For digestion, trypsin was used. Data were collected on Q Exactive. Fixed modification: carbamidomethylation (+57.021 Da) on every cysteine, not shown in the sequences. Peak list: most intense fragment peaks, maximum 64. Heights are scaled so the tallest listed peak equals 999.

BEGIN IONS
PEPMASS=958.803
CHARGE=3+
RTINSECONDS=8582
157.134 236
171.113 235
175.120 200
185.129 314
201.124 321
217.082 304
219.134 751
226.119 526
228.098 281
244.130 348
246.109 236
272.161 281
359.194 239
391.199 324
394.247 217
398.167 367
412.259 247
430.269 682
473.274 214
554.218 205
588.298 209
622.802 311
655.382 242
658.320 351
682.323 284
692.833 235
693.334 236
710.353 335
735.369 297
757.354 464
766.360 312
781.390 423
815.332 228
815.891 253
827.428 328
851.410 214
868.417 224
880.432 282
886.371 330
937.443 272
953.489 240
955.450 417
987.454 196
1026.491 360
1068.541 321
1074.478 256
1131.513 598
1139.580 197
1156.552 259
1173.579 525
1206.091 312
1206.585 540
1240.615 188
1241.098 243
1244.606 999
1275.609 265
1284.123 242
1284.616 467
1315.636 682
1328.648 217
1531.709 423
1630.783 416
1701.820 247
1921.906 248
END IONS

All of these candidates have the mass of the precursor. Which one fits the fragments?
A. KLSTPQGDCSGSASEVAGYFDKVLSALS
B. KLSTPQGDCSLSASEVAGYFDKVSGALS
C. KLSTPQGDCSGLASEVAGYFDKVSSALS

Final answer: C, KLSTPQGDCSGLASEVAGYFDKVSSALS.

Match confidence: secure, 99%
Ion assignments:
1244.606 → b12
219.134 → y2
430.269 → b4
1315.636 → b13
1131.513 → b11
1206.585 → b23(2+) M+1
226.119 → internal-PQ
1173.579 → y11
1284.616 → b25-NH3(2+)
757.354 → b15-H2O(2+)
1531.709 → b15
1630.783 → b16
398.167 → internal-PQGD
1026.491 → b20-NH3(2+)
658.320 → b13(2+)
244.130 → internal-DK
827.428 → b8
391.199 → internal-FDK
201.124 → y2-H2O
185.129 → internal-LA
1206.091 → b23(2+)
766.360 → b15(2+)
622.802 → b12(2+)
217.082 → internal-SE
228.098 → internal-SSA-H2O
272.161 → y3-H2O
1156.552 → b22(2+)
1074.478 → b10
815.891 → b16(2+)
1921.906 → b19
412.259 → b4-H2O
1701.820 → b17
1241.098 → b24-NH3(2+)
655.382 → b6
1284.123 → b25-H2O(2+)
953.489 → y9
359.194 → y4-H2O
246.109 → internal-SSA
693.334 → b14-NH3(2+)
157.134 → internal-LA-CO
692.833 → b14-H2O(2+)
171.113 → internal-GL
1328.648 → b26(2+)
851.410 → b17(2+)
987.454 → b9